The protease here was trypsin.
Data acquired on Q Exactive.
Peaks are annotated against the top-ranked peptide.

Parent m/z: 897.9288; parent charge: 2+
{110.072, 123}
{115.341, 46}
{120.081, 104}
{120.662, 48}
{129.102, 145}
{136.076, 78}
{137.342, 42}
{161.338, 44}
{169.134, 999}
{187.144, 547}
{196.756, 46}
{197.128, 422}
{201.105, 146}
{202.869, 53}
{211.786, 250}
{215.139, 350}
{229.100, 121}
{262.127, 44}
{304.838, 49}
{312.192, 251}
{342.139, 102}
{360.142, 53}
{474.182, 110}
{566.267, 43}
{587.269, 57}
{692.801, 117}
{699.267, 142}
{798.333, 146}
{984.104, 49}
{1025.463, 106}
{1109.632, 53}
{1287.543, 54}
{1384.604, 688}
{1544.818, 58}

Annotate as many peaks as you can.
342.14 (y3 +HAD) | 699.27 (y7) | 798.33 (y8 +V) | 1025.46 (y10 +NI) | 1287.54 (y12 +MM) | 1384.60 (y13 +P) | 692.80 (y13++) | 215.14 (b2 +TL) | 312.19 (b3 +P) | 197.13 (b2-H2O) | 187.14 (a2) | 201.11 (int PM-CO) | 229.10 (int PM) | 360.14 (int PMM) | 474.18 (int PMMN) | 587.27 (int PMMNI) | 110.07 (immonium H)

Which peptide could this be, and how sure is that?
  TLPVPMMNIVNGGEHAD [99%]

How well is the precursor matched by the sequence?
Calculated m/z: 897.9293; error: -0.6 ppm.